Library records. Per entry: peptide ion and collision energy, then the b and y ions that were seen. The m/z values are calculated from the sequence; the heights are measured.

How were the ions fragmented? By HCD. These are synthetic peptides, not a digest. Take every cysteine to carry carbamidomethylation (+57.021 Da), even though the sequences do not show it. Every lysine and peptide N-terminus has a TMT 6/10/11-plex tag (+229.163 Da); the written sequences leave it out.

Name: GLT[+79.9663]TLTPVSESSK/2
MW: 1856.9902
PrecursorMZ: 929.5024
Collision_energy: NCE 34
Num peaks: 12
287.192 22 b1
376.276 79 y1
400.276 27 b2
463.308 16 y2
550.340 31 y3
766.414 29 y5
795.422 6 b5
865.483 94 y6
962.536 100 y7
1063.583 33 y8
1176.667 13 y9
1277.715 26 y10

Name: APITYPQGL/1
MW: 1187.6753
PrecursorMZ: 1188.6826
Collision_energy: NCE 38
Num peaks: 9
132.102 2 y1
301.207 100 b1
317.182 4 y3
398.260 27 b2
414.235 28 y4
511.344 41 b3
577.298 4 y5
612.392 61 b4
775.455 12 b5

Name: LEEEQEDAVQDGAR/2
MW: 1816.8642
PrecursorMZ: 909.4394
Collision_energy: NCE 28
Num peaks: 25
175.119 16 y1
246.156 1 y2
303.178 100 y3
343.254 17 b1
418.204 5 y4
472.297 18 b2
546.263 6 y5
601.339 13 b3
645.331 3 y6
716.369 53 y7
730.382 14 b4
831.396 10 y8
858.441 9 b5
960.438 4 y9
987.483 7 b6
1088.497 6 y10
1102.510 36 b7
1173.547 8 b8
1217.539 5 y11
1272.616 9 b9
1346.582 5 y12
1400.674 2 b10
1475.625 5 y13
1515.701 17 b11
1643.760 2 b13

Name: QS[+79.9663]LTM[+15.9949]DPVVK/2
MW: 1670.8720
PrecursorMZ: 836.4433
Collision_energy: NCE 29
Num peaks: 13
358.229 17 b1
376.276 34 y1
475.344 14 y2
525.227 5 b2
574.413 1 y3
671.465 100 y4
786.492 7 y5
886.394 2 b5
933.528 2 y6
1001.421 14 b6
1034.575 4 y7
1147.659 3 y8
1296.611 2 b9

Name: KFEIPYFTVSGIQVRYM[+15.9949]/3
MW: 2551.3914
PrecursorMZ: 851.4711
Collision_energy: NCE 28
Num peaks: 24
166.053 10 y1
432.273 43 b3^2
485.218 10 y3
488.815 100 b4^2
537.342 16 b5^2
584.286 9 y4
618.873 39 b6^2
692.407 57 b7^2
712.345 17 y5
742.931 62 b8^2
788.895 23 y13^2
792.466 57 b9^2
835.982 55 b10^2
863.539 13 b3
864.492 19 b11^2
882.450 38 y7
921.034 21 b12^2
969.482 67 y8
976.623 36 b4
985.064 11 b13^2
1034.598 16 b14^2
1068.551 16 y9
1169.598 23 y10
1576.783 17 y13

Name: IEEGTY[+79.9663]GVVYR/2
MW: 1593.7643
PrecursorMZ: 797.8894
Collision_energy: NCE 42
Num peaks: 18
175.119 100 y1
338.182 38 y2
343.254 49 b1
437.251 16 y3
472.297 38 b2
536.319 4 y4
593.341 8 y5
601.339 19 b3
658.361 11 b4
759.409 17 b5
836.370 3 y6
937.418 1 y7
994.439 9 y8
1002.438 4 b6
1059.460 14 b7
1123.482 2 y9
1158.528 5 b8
1252.525 1 y10

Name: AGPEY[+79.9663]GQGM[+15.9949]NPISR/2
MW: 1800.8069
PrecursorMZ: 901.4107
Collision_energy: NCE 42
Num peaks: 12
175.119 75 y1
262.151 29 y2
301.207 100 b1
358.229 75 b2
375.235 5 y3
472.288 79 y4
584.324 59 b4
586.331 34 y5
827.354 22 b5
884.375 12 b6
1012.434 16 b7
1069.455 12 b8

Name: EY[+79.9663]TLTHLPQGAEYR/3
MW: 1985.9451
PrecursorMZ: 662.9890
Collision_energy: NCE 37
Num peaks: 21
175.119 13 y1
338.182 14 y2
359.213 2 b1
410.701 12 y7^2
467.225 2 y3
527.744 22 b6^2
535.773 1 y9^2
538.262 2 y4
584.286 3 b7^2
595.283 12 y5
602.242 2 b2
703.290 10 b3
723.342 8 y6
725.352 3 b10^2
816.374 16 b4
820.395 100 y7
917.422 17 b5
933.479 11 y8
1054.481 4 b6
1070.538 3 y9
1167.565 4 b7

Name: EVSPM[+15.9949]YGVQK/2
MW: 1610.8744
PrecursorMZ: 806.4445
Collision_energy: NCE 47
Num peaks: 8
359.213 100 b1
376.276 22 y1
458.281 28 b2
504.334 13 y2
545.313 20 b3
603.403 3 y3
660.424 6 y4
823.488 3 y5

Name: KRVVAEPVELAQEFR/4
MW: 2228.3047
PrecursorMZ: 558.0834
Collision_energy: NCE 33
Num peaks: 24
175.119 6 y1
290.148 2 y4^2
322.187 15 y2
325.666 2 y5^2
338.239 2 b5^3
381.253 21 b6^3
382.208 2 y6^2
413.604 100 b7^3
446.627 17 b8^3
451.230 11 y3
489.641 38 b9^3
506.855 3 b5^2
527.336 3 b10^3
571.377 53 b6^2
579.289 28 y4
619.903 14 b7^2
650.326 41 y5
669.437 33 b8^2
733.958 70 b9^2
763.410 22 y6
790.500 8 b10^2
826.019 3 b11^2
892.452 20 y7
991.521 2 y8

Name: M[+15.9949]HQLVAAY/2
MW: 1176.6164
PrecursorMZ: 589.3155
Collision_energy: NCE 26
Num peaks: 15
182.081 10 y1
253.118 9 y2
324.155 3 y3
377.206 1 b1
378.207 93 b4^2
423.224 2 y4
427.741 81 b5^2
463.260 100 b6^2
498.779 26 b7^2
514.265 9 b2
642.323 10 b3
755.407 14 b4
854.476 15 b5
925.513 7 b6
996.550 3 b7

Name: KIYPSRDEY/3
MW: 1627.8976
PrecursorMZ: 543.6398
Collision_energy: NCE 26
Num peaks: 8
182.081 18 y1
294.218 31 b1^2
350.760 40 b2^2
383.672 3 y6^2
432.291 100 b3^2
766.337 37 y6
929.400 16 y7
1042.484 12 y8

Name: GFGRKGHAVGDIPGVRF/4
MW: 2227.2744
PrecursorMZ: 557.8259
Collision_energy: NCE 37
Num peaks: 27
166.086 4 y1
288.169 9 y5^2
324.195 1 b4^2
354.559 2 b6^3
400.245 4 b7^3
423.924 7 b8^3
456.947 4 b9^3
475.954 2 b10^3
478.277 5 y4
514.296 100 b11^3
551.991 13 b12^3
575.330 31 y5
584.342 3 b13^3
599.864 2 b7^2
603.349 17 b14^3
635.383 2 b8^2
636.372 7 b15^3
688.414 18 y6
770.941 15 b11^2
791.457 1 y13^2
803.441 1 y7
827.483 4 b12^2
860.462 7 y8
876.009 1 b13^2
904.520 3 b14^2
959.531 3 y9
1030.568 3 y10